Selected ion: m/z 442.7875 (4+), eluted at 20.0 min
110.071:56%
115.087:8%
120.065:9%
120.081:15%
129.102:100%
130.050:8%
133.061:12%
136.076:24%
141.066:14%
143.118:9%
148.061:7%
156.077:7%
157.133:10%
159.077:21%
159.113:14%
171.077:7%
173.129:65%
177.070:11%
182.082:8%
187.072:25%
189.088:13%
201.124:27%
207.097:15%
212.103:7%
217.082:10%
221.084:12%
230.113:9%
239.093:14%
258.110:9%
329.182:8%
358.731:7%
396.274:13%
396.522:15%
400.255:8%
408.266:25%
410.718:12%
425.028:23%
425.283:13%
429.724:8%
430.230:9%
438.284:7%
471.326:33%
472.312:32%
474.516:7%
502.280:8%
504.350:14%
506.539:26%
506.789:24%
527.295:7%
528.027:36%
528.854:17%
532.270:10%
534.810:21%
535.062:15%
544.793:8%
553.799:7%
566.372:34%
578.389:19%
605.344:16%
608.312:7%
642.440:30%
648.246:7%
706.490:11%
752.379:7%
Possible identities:
1. ADAVKKVIKVGKVRTR: 99%
Formula: C78H146N26O20 | Theoretical neutral mass: 1767.1207 Da | Mass error: +0.1 ppm | Cleavages seen: 10 of 15 | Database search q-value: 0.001 | Taxon: Homo sapiens | Observed mass: 1767.121 Da | Order taken from the database: G11-R16
Interpreted peaks: a2 159.077; b2 187.072; a3 230.113; b3 258.110; y6²⁺ 358.731; y14⁴⁺ 396.274; y14⁴⁺ M+1 396.522; y7²⁺ 408.266; y15⁴⁺ 425.028; p-H2O⁴⁺ 438.284; y12³⁺ 471.326; y8²⁺ 472.312; y13³⁺ 504.350; y14³⁺ 528.027; y9²⁺ 528.854; y15³⁺ 566.372; y10²⁺ 578.389; y11²⁺ 642.440; y12²⁺ 706.490

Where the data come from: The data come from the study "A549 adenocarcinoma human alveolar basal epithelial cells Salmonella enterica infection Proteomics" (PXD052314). The study covers Escherichia coli and Homo sapiens. Sample details: strain: A549; material: cells. No protease was used to prepare these peptides. The measurements used Orbitrap Exploris 480 as the mass spectrometer and HCD for fragmentation.